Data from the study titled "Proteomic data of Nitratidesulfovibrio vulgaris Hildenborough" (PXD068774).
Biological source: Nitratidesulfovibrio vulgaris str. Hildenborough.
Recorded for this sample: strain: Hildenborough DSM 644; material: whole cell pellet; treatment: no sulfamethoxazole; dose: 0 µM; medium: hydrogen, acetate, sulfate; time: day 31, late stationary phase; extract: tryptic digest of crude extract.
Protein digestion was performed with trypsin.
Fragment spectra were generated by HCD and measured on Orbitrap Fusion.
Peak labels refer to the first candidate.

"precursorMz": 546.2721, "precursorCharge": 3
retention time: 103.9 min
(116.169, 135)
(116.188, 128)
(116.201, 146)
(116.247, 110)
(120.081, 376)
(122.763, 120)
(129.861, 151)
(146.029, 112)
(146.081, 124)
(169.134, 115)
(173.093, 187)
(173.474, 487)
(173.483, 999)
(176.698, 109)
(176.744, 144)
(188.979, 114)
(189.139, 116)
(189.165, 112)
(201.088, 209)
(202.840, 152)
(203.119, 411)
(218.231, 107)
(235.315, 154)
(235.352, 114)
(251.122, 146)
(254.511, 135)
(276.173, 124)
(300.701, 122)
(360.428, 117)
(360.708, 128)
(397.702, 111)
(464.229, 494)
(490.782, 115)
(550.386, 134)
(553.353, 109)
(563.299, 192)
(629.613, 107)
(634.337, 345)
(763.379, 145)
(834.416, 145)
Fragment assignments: [(120.081, "F immonium"), (173.093, "a2"), (201.088, "b2"), (464.229, "y4"), (563.299, "y5"), (634.337, "y6"), (763.379, "y7"), (834.416, "y8")]
Candidate sequences:
- AEVAGDLFAEAVSAMR - 0.90
Modifications: none; Precursor error: +1.1 ppm; Matched intensity: 28%; Precursor neutral mass: 1635.794 Da; Stretches of unproven order: A1-E2, V3-F8, S13-R16